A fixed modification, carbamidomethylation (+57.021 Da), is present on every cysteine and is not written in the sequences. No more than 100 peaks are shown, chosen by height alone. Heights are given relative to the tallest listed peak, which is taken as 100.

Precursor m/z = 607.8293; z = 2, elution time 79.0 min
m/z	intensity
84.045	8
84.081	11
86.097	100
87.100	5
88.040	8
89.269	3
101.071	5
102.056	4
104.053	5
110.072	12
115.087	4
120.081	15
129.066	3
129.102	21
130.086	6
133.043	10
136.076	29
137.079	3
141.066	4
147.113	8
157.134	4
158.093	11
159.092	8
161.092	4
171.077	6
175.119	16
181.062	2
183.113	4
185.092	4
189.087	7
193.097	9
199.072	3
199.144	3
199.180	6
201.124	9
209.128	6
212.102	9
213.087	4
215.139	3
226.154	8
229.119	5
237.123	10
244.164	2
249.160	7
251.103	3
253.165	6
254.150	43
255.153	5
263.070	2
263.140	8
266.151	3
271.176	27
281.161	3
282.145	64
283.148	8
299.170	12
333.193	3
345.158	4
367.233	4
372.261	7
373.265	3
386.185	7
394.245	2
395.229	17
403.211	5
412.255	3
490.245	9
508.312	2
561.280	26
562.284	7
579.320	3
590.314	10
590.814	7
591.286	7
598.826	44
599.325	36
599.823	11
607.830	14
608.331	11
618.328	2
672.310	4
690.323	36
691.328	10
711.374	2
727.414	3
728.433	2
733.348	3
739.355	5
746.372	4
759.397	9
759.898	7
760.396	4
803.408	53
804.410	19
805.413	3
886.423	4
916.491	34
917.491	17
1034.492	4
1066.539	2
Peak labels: -
Possible identities: unidentified
Neutral mass: 1213.644 Da

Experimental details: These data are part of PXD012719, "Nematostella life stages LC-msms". The sample derives from Nematostella vectensis. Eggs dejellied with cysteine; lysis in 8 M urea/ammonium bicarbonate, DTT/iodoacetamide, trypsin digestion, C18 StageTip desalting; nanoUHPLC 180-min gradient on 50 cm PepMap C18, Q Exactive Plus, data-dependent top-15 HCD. Digestion protease: trypsin. Fragmentation was carried out by HCD.